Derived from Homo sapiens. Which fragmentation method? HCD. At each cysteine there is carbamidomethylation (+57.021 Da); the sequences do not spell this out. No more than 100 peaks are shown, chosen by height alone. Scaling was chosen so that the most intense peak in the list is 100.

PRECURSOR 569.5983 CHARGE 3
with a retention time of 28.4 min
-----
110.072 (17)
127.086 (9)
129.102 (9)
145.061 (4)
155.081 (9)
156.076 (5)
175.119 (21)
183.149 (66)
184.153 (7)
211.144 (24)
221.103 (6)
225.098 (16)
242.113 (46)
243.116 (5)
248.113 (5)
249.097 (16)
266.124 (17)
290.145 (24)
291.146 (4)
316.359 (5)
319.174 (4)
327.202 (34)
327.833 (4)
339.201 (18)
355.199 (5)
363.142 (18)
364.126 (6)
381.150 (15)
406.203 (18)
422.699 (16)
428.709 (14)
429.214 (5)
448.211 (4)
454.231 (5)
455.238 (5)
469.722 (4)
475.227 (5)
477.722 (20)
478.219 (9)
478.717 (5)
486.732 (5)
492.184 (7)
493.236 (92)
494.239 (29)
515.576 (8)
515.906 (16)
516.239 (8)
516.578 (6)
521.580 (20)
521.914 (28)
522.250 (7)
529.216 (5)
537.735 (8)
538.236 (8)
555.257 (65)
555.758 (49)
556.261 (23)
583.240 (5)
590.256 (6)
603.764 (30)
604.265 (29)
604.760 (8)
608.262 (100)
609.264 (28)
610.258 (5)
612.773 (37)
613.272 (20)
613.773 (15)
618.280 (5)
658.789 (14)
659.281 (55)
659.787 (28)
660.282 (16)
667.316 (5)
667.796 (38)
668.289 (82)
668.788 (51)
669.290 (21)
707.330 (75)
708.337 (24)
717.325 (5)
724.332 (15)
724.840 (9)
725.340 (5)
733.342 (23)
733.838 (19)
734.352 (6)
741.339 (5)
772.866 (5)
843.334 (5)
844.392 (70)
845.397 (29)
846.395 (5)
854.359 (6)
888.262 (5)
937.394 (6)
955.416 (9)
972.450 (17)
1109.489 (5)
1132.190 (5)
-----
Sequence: SGPLQN[+0.9840]HQHVDSSSGR 95%
Molecular formula: C68H107N25O27 | Calculated monoisotopic mass: 1705.7768 Da | Backbone bonds with an ion: 13 of 15 | Source protein: AMMECR1-like protein (AMMECR1L, Q6DCA0) | Location: 46-61 | Protein's organism: Homo sapiens | Neutral mass: 1705.773 Da | Order not shown by the fragments: S1-G2, S14-G15
Assigned peaks: 110.072 immonium H; 127.086 int GP-CO; 145.061 b2; 155.081 int GP; 175.119 y1; 183.149 int PL-CO; 184.153 int PL-CO M+1; 211.144 int PL; 242.113 b3; 243.116 b3 M+1; 266.124 int HQ; 319.174 y3; 327.202 a4; 339.201 int PLQ; 355.199 b4; 381.150 int QN[+0.9840]H; 406.203 y4; 422.699 y8++; 454.231 int PLQN[+0.9840]; 475.227 y5-H2O; 477.722 y9-H2O++; 478.219 y9-H2O++ M+1; 478.717 y9-H2O++ M+2; 486.732 y9++; 493.236 y5; 494.239 int LQN[+0.9840]H; 521.580 y14+++; 521.914 y14+++ M+1; 522.250 y14+++ M+2; 555.257 y10++; 555.758 y10++ M+1; 556.261 y10++ M+2; 590.256 y6-H2O; 603.764 y11-H2O++; 604.265 y11-H2O++ M+1; 608.262 y6; 609.264 y6 M+1; 612.773 y11++; 613.272 y11++ M+1; 613.773 y11++ M+2; 667.796 y12-H2O++; 668.289 y12-NH3++; 668.788 y12-NH3++ M+1; 669.290 y12-NH3++ M+2; 707.330 y7; 708.337 y7 M+1; 717.325 b7-H2O; 724.332 y13-H2O++; 724.840 y13-H2O++ M+1; 725.340 y13-H2O++ M+2; 733.342 y13++; 733.838 y13++ M+1; 772.866 y14-H2O++; 844.392 y8; 845.397 y8 M+1; 846.395 y8 M+2; 955.416 y9-NH3; 972.450 y9